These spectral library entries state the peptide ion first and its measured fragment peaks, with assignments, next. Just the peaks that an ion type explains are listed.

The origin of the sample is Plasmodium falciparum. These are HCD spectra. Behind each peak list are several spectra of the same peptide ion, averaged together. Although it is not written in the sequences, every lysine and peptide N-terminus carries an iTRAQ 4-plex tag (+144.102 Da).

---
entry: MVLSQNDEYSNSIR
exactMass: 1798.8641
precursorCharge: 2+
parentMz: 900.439
ms2:
- [136.076, 23, "Y immonium"]
- [145.109, 78, "intact tag"]
- [175.120, 49, "y1"]
- [248.156, 37, "a1"]
- [276.151, 100, "b1"]
- [347.225, 20, "a2"]
- [375.220, 88, "b2"]
- [460.309, 20, "a3"]
- [488.305, 44, "b3"]
- [557.326, 19, "b4-18"]
- [739.378, 27, "y6"]
- [868.420, 54, "y7"]
- [983.447, 15, "y8"]
- [1097.488, 27, "y9"]
- [1208.524, 11, "y10-17"]
- [1225.550, 21, "y10"]
- [1295.554, 10, "y11-17"]
- [1312.578, 58, "y11"]
- [1524.737, 18, "y13"]
ID confidence: 0.98

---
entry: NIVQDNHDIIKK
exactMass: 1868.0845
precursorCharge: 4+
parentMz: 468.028
ms2:
- [110.071, 29, "H immonium"]
- [145.108, 16, "intact tag"]
- [200.139, 16, "internal VQ-28"]
- [228.134, 12, "internal VQ"]
- [253.093, 12, "internal HD"]
- [259.152, 40, "b1"]
- [282.210, 15, "y2^2"]
- [291.215, 41, "y1"]
- [338.752, 46, "y3^2"]
- [344.242, 15, "a2"]
- [347.894, 22, "y6^3"]
- [372.236, 43, "b2"]
- [385.908, 13, "y7^3"]
- [395.294, 95, "y4^2"]
- [452.807, 100, "y5^2"]
- [463.525, 17, "prec-18^4"]
- [463.772, 67, "prec-17^4"]
- [464.023, 43, "prec-17^4+i"]
- [471.305, 36, "b3"]
- [521.337, 28, "y6^2"]
- [540.763, 12, "b8^2"]
- [563.413, 31, "y2"]
- [599.364, 13, "b4"]
- [676.497, 18, "y3"]
- [691.388, 13, "y9-17^2"]
- [714.390, 31, "b5"]
- [789.581, 14, "y4"]
- [828.433, 14, "b6"]
ID confidence: 0.99

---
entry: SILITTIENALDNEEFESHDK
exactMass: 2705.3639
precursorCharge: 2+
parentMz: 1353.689
ms2:
- [232.141, 23, "b1"]
- [291.215, 42, "y1"]
- [345.227, 42, "b2"]
- [406.242, 6, "y2"]
- [430.314, 9, "a3"]
- [458.311, 100, "b3"]
- [543.301, 19, "y3"]
- [571.395, 35, "b4"]
- [630.334, 22, "y4"]
- [654.430, 23, "b5-18"]
- [672.443, 5, "b5"]
- [755.481, 22, "b6-18"]
- [773.491, 8, "b6"]
- [906.445, 7, "y6"]
- [1035.487, 10, "y7"]
- [1278.582, 8, "y9"]
ID confidence: 0.99